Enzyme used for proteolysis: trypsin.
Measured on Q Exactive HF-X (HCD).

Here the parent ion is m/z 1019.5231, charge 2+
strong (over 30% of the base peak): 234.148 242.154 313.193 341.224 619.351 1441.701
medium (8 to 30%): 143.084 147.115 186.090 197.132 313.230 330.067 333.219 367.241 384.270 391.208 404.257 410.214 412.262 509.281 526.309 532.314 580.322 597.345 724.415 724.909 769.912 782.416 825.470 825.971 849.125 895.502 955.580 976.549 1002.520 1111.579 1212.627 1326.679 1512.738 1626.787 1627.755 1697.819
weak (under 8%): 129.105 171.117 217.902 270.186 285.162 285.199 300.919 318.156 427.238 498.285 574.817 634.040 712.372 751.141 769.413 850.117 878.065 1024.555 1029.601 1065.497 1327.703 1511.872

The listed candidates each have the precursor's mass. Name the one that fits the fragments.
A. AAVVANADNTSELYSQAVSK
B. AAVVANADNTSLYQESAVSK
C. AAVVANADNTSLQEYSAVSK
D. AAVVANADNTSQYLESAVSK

Selected: A, AAVVANADNTSELYSQAVSK.

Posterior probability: 0.99
Labelled peaks:
  147.115 y1
  234.148 y2
  333.219 y3
  404.257 y4
  532.314 y5
  619.351 y6
  782.416 y7
  895.502 y8
  1024.555 y9
  1111.579 y10
  1212.627 y11
  1326.679 y12
  1441.701 y13
  1512.738 y14
  1626.787 y15
  1697.819 y16
  143.084 b2
  242.154 b3
  341.224 b4
  412.262 b5
  526.309 b6
  597.345 b7
  712.372 b8
  129.105 y1-H2O
  509.281 b6-NH3
  580.322 b7-NH3
  313.230 a4
  171.117 internal AV
  186.090 internal AN
  270.186 internal AVV
  285.162 internal VAN